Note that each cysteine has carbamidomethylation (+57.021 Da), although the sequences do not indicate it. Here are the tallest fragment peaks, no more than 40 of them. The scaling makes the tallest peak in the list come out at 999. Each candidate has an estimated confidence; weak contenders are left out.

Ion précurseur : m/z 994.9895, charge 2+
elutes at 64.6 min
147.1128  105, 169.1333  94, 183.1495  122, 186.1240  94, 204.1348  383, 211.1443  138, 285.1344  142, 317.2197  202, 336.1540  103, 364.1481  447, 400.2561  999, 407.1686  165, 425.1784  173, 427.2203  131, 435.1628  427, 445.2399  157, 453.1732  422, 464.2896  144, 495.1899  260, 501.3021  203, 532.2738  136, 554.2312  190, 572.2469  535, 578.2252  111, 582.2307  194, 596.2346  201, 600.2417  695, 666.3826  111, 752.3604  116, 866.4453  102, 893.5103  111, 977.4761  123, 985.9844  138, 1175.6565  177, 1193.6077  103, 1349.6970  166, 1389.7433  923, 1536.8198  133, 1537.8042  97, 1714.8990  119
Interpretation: EGEHFPVNADNLTTFLGK
Posterior probability: 99%
Mods: none; Chemical formula: C89H133N23O29; Monoisotopic mass: 1987.9640 Da; Matched intensity: 54%; Species: Drosophila melanogaster; Measured neutral mass: 1987.964 Da; Stretches of unproven order: E1-H4, P6-V7, N8-D10, N11-L12
Assignments: y1 (147.1128), y2 (204.1348), y3 (317.2197), y4 (464.2896), y6 (666.3826), y8 (893.5103), y11 (1193.6077), y13 (1389.7433), y14 (1536.8198), b4 (453.1732), b5 (600.2417), y2-H2O (186.1240), b4-H2O (435.1628), b5-H2O (582.2307), a4 (425.1784), a5 (572.2469), prec-H2O++ (985.9844), int. HF (285.1344)

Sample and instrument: Sample: Drosophila melanogaster. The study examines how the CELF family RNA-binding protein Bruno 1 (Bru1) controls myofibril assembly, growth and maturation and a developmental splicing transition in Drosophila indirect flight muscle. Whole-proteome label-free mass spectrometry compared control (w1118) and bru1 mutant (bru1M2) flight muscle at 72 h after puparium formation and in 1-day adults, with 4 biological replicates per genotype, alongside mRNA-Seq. The sample: material: flight muscle. Enzyme: trypsin. MS2 spectra: HCD, acquired on Q Exactive HF.